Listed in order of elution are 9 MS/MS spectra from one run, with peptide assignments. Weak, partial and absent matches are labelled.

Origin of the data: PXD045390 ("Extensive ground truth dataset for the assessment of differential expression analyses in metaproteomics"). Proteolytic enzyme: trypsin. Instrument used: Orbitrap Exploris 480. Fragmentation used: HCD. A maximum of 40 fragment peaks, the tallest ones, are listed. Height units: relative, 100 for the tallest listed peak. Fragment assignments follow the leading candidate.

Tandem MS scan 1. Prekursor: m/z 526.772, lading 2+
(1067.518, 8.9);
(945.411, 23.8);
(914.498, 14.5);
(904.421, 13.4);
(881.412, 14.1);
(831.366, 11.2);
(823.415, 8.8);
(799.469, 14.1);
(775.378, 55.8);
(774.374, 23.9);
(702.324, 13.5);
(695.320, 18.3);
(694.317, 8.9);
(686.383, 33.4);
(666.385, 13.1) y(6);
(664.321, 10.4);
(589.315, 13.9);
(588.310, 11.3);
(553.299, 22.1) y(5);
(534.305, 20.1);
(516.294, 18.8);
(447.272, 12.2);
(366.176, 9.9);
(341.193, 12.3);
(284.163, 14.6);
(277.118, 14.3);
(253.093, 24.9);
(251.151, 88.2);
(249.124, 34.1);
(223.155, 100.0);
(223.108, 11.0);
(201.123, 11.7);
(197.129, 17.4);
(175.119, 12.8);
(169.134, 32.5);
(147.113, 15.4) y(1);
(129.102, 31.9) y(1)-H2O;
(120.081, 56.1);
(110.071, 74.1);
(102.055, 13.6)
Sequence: SGNQLGSVYK
Estimated probability: 90%
Could also be: -
Molecular formula: C45H73N13O16
Share of listed intensity explained: 9%
Cleavages seen: 3 of 9
Looks chimeric with: HIPVSVNEDM[+15.9949]VGHK, charge 3, m/z 526.60; its peaks: b(2) 251.151, y(3) 341.193, b(4) 447.272, b(5) 534.305, y(6) 702.324, y(7) 831.366, y(8) 945.411

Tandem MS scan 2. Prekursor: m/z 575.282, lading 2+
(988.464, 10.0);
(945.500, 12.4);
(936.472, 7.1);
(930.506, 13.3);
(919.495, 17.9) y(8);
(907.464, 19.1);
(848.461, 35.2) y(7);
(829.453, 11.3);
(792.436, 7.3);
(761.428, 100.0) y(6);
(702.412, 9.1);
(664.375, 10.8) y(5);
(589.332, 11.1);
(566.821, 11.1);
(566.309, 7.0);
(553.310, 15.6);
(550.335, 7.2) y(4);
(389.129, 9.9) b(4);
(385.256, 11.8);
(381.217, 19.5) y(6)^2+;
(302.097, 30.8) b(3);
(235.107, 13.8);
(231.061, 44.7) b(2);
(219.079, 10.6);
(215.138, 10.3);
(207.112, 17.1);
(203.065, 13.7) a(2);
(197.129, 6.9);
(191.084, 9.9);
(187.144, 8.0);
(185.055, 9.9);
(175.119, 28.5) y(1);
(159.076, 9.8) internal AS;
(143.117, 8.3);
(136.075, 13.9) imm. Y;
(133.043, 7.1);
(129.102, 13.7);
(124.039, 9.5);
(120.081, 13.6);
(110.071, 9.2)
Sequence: DDASPNYIVR
Estimated probability: 99%
Could also be: -
Molecular formula: C49H76N14O18
Share of listed intensity explained: 54%
Cleavages seen: 6 of 9

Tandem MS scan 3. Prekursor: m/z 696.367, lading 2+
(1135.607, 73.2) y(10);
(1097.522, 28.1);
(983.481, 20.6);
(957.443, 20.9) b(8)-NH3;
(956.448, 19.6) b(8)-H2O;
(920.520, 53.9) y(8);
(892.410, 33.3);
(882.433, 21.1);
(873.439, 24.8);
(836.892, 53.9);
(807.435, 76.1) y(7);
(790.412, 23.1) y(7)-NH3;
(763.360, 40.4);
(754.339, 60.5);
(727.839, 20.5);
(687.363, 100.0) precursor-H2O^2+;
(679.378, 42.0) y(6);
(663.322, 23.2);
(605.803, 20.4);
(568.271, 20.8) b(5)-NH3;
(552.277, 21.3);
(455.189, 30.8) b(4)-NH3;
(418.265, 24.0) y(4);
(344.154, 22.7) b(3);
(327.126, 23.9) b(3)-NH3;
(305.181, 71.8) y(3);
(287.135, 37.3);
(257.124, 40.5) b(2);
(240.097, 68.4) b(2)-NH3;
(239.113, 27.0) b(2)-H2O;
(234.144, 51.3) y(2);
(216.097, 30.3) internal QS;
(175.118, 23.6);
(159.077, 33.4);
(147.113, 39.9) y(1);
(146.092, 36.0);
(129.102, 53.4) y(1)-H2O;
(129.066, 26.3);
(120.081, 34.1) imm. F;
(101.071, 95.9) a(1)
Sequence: QQSQIQNFIASK
Estimated probability: 99%
Could also be: -
Molecular formula: C60H98N18O20
Share of listed intensity explained: 67%
Cleavages seen: 9 of 11
Looks chimeric with: TGQQFAEDLNTKSDEFTR, charge 3, m/z 696.33; its peaks: b(2) 159.077, y(1) 175.118, b(3) 287.135, y(4) 552.277, y(6) 754.339, y(7) 882.433, y(8) 983.481, y(9) 1097.522

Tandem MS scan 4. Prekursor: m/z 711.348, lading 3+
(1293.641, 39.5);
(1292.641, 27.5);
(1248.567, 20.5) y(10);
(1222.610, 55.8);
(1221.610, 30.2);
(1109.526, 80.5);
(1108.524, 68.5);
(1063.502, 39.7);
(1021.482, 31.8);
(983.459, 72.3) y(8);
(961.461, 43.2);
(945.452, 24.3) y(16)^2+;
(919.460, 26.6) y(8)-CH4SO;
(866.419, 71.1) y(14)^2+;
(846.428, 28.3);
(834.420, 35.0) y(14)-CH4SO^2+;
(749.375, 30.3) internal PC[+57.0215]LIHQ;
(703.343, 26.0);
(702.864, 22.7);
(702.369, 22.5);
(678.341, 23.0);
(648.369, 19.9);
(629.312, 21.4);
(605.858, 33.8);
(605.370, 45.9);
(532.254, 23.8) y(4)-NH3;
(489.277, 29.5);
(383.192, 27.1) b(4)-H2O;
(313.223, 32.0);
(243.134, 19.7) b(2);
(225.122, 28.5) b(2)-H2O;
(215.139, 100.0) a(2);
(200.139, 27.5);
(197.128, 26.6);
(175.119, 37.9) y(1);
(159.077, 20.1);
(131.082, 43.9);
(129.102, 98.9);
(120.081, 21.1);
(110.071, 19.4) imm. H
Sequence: ELGTPC[+57.0215]LIHQPSYSM[+15.9949]LNR
Estimated probability: 90%
Could also be: -
Molecular formula: C91H146N26O29S2
Share of listed intensity explained: 36%
Cleavages seen: 5 of 17
Looks chimeric with: KAIFDEIDNSLR, charge 2, m/z 710.88; its peaks: b(2) 200.139, b(3) 313.223, y(4) 489.277, y(7) 846.428, y(8) 961.461, y(9) 1108.524, y(10) 1221.610, y(11) 1292.641

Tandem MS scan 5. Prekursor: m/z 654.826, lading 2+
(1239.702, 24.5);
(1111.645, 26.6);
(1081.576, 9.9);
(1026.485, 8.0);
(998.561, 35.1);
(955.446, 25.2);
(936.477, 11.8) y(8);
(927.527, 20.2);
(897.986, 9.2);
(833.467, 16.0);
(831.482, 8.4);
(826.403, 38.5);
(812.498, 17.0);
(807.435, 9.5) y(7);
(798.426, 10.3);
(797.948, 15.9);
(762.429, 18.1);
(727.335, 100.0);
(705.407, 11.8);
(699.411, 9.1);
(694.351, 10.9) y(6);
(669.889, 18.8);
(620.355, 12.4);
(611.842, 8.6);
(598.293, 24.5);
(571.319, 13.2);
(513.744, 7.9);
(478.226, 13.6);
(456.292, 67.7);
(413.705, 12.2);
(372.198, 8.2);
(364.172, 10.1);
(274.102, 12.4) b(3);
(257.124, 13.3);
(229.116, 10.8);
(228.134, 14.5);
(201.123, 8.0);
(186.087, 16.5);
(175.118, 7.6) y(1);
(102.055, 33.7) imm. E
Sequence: SGEVELTVFDGR
Estimated probability: 90%
Could also be: -
Molecular formula: C56H89N15O21
Share of listed intensity explained: 11%
Cleavages seen: 5 of 11

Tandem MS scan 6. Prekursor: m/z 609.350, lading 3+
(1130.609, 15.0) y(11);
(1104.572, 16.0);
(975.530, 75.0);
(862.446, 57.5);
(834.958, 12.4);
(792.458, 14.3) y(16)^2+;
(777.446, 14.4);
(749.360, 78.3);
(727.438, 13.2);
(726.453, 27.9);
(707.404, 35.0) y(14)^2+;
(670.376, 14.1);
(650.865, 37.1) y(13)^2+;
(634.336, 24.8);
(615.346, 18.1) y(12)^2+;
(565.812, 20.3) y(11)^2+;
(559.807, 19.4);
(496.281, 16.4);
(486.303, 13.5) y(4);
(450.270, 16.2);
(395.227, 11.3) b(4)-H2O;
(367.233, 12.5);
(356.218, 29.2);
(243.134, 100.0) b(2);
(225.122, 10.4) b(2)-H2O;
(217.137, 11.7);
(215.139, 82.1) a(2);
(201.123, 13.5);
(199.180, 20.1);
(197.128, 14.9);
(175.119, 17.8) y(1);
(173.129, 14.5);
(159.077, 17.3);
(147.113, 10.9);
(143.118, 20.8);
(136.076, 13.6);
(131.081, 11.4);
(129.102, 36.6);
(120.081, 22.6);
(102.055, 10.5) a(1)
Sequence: ELGLIAVGGTSDKVPTLR
Estimated probability: 90%
Could also be: -
Molecular formula: C80H140N22O26
Share of listed intensity explained: 38%
Cleavages seen: 7 of 17

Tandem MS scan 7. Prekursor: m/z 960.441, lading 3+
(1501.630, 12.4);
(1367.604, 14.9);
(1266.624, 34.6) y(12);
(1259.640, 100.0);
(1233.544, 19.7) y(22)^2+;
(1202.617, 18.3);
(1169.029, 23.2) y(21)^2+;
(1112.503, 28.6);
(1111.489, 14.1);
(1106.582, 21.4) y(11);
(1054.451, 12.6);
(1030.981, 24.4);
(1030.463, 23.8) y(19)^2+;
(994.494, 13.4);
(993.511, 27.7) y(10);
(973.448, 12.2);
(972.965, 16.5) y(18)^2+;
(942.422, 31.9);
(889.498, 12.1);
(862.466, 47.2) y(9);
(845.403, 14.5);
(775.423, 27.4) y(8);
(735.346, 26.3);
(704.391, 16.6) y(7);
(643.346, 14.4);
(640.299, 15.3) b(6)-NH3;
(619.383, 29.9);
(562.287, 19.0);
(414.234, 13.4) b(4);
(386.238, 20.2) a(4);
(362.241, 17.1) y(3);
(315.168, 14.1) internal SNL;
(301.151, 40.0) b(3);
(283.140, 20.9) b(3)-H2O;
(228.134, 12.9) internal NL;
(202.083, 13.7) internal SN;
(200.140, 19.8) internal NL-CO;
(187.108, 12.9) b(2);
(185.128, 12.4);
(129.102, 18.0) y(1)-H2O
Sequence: VSNLENYDFSDTDIC[+57.0215]LMSAGGEVSKK
Estimated probability: 99%
Could also be: -
Molecular formula: C121H191N31O46S2
Share of listed intensity explained: 54%
Cleavages seen: 13 of 25

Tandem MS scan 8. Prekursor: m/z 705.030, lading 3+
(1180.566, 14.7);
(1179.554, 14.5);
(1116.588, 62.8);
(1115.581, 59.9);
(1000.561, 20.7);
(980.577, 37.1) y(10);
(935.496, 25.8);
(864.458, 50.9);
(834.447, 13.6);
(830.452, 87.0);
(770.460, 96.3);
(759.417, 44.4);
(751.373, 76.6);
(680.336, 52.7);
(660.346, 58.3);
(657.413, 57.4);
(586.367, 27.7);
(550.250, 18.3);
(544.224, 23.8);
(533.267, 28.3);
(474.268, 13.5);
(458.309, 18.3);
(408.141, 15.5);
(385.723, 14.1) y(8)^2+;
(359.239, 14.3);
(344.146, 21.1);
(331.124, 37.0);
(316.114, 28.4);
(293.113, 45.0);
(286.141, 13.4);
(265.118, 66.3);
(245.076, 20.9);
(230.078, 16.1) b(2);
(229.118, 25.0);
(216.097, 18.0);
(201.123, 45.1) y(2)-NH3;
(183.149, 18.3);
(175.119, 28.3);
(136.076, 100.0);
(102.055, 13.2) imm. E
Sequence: NDGEVFLQETPIPAAEIAAK
Estimated probability: 60%
Could also be: -
Looks chimeric with: DLDEALAFATEGR, charge 2, m/z 704.34; its peaks: y(1) 175.119, b(2) 229.118, b(3) 344.146, y(5) 533.267, b(5) 544.224, y(6) 680.336, y(7) 751.373, y(8) 864.458, y(9) 935.496

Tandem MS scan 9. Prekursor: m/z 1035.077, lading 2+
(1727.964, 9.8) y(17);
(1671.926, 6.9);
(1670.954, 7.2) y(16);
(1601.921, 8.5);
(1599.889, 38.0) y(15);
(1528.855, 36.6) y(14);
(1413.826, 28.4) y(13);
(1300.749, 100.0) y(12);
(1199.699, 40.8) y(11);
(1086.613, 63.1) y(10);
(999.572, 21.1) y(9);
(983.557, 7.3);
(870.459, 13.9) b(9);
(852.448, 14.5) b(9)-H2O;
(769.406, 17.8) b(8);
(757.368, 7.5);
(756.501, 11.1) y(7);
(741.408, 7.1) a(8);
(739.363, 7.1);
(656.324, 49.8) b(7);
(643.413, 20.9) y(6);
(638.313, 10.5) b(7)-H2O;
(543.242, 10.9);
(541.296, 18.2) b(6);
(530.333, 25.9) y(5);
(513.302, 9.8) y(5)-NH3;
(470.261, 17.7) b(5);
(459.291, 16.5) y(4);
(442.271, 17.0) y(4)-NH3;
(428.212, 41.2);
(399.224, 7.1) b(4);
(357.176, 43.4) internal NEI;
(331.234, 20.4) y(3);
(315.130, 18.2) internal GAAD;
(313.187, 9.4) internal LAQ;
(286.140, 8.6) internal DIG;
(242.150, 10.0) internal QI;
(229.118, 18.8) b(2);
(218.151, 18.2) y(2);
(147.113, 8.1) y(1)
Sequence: IDIGAADITLSNEILAQIAK
Estimated probability: 99%
Could also be: -
Molecular formula: C91H157N23O31
Share of listed intensity explained: 89%
Cleavages seen: 17 of 19